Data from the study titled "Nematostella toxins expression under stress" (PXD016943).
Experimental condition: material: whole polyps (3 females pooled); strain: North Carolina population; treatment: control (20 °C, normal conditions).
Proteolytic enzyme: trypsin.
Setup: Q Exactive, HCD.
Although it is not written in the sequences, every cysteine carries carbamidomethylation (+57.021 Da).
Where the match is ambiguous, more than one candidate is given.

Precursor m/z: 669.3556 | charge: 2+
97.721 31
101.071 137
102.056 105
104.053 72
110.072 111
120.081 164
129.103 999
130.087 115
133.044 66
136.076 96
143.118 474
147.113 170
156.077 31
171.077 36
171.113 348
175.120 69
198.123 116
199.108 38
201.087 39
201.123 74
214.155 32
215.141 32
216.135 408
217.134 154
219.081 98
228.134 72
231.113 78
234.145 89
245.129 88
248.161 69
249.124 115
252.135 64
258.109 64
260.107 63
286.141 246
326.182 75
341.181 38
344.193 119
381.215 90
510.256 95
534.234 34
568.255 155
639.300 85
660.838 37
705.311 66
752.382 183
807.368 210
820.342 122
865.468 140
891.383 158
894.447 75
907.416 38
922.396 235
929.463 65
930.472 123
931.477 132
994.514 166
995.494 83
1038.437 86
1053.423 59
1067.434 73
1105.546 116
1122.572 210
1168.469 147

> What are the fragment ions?
147.11 y(1); 234.15 y(2); 381.22 y(3); 510.26 y(4); 639.30 y(5); 752.38 y(6); 865.47 y(7); 994.51 y(8); 1122.57 y(9); 216.14 b(2); 344.19 b(3); 129.10 y(1)-H2O; 130.09 y(1)-NH3; 1105.55 y(9)-NH3; 198.12 b(2)-H2O; 199.11 b(2)-NH3; 326.18 b(3)-H2O; 660.84 precursor-NH3(2+); 101.07 imm. Q; 102.06 imm. E; 120.08 imm. F

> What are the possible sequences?
SKQEILEEFSK
Confidence in the match: secure
Could also be: none in contention

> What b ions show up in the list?
b2 and b3.

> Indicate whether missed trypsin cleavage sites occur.
1 missed, following K2.

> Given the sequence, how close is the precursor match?
m/z (calc) = 669.3510; error = +6.9 ppm.

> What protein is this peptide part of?
RRM domain-containing protein (NEMVEDRAFT_v1g209974, A7SC28), residues 245 to 255.